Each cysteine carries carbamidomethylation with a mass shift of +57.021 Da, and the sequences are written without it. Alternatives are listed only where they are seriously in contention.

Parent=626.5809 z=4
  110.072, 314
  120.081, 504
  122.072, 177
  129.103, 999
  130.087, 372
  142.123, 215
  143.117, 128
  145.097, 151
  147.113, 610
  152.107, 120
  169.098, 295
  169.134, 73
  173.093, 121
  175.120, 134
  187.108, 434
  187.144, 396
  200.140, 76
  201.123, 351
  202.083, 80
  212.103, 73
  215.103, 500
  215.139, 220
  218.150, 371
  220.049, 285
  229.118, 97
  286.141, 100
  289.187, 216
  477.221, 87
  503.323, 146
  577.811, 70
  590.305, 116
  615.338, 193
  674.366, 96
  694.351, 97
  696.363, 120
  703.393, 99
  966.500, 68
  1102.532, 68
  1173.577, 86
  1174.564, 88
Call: LTPNQHLILSNVADEDKPELEK - 60%
Peak assignments: 147.113 is y1 | 615.338 is y5 | 1102.532 is y9 | 1173.577 is y10 | 215.139 is b2 | 129.103 is y1-H2O | 130.087 is y1-NH3 | 966.500 is y17-H2O(2+) | 187.144 is a2 | 286.141 is internal VAD | 477.221 is internal PNQH | 590.305 is internal PNQHL | 703.393 is internal PNQHLI | 110.072 is H immonium

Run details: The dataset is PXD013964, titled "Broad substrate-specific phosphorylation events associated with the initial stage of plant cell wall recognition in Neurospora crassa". organism=Neurospora crassa. Experimental condition: strain: FGSC 2489; genotype: wild type; medium: Vogel's salts, pre-grown on 2% sucrose; treatment: D-xylose; dose: 2 mM; time: 2 minute; extract: IMAC phosphopeptide enrichment. Enzymatic digestion was performed using trypsin. Acquired on Q Exactive.